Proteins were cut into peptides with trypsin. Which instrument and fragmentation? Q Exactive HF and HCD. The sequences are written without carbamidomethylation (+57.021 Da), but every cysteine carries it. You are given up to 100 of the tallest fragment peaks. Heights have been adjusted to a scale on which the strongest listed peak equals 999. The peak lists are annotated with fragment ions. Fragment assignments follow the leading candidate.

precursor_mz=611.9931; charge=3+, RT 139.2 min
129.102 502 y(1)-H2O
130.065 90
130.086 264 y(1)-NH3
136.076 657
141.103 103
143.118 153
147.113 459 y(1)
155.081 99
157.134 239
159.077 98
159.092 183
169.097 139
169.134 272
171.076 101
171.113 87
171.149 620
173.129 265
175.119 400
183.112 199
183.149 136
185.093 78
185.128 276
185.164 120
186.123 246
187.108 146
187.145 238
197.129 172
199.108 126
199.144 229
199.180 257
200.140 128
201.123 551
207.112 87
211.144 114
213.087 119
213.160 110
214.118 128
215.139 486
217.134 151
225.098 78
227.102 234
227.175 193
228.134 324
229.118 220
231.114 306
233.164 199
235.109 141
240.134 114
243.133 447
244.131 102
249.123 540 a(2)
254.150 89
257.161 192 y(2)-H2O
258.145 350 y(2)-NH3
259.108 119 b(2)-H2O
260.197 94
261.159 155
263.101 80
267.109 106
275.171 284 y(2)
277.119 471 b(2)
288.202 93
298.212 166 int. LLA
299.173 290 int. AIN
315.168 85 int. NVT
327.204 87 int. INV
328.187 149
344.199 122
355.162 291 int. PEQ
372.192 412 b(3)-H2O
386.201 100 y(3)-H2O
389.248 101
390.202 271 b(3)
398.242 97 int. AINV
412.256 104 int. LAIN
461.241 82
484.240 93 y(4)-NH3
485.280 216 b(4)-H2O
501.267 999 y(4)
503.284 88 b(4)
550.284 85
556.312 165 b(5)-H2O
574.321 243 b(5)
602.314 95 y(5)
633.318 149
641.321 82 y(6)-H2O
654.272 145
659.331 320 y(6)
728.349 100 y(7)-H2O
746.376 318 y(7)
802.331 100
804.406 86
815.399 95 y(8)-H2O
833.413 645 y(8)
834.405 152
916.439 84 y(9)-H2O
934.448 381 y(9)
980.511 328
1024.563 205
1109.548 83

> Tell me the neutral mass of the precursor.
The expression (m/z − 1.00728) × 3 evaluates to 1832.957 Da.

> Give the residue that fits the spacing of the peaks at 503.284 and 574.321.
Here the gap is 71.037, a match for alanine (A) with its residue mass of 71.037.

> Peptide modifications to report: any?
Negative.

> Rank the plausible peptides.
EFLLAINVTSSGTPEQK - 0.99
Looks chimeric with: IEFSIEDLTR (2+, m/z 611.82): y(1) 175.119, b(2) 243.133, y(3) 389.248, y(5) 633.318, y(8) 980.511, y(9) 1109.548